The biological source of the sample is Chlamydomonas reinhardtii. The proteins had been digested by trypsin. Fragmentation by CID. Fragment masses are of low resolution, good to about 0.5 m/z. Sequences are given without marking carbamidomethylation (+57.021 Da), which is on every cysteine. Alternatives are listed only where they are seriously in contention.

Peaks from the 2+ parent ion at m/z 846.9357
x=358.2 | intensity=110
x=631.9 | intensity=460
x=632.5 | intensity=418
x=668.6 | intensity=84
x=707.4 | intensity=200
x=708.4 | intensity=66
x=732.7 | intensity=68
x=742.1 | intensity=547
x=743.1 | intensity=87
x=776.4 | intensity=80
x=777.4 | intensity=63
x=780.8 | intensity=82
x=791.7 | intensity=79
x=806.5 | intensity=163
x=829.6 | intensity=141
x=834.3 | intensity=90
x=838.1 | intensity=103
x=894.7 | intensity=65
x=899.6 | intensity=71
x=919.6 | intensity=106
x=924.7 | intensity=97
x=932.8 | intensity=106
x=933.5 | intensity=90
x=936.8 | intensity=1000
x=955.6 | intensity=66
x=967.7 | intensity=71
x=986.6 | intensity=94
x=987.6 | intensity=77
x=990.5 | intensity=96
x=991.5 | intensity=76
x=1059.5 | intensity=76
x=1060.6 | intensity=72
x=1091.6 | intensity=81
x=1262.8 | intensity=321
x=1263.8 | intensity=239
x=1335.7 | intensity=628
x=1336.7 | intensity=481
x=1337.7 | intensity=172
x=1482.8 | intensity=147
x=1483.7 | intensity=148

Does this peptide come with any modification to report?
No, there is none to report.

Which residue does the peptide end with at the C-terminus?
The residue is lysine (K).

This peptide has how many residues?
15 amino acid residues.

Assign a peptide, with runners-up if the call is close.
PIFPFTAIVGQDEMK - 0.99

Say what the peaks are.
707.4 y(6), 806.5 y(7), 919.6 y(8), 990.5 y(9), 1091.6 y(10), 1335.7 y(12), 668.6 y(12) 2+, 1482.8 y(13), 742.1 y(13) 2+, 358.2 b(3), 986.6 b(9), 838.1 precursor-H2O 2+, 708.4 y(6) iso1, 991.5 y(9) iso1, 1336.7 y(12) iso1, 1483.7 y(13) iso1

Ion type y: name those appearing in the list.
y6, y7, y8, y9, y10, y12 and y13.

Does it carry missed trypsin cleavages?
Zero.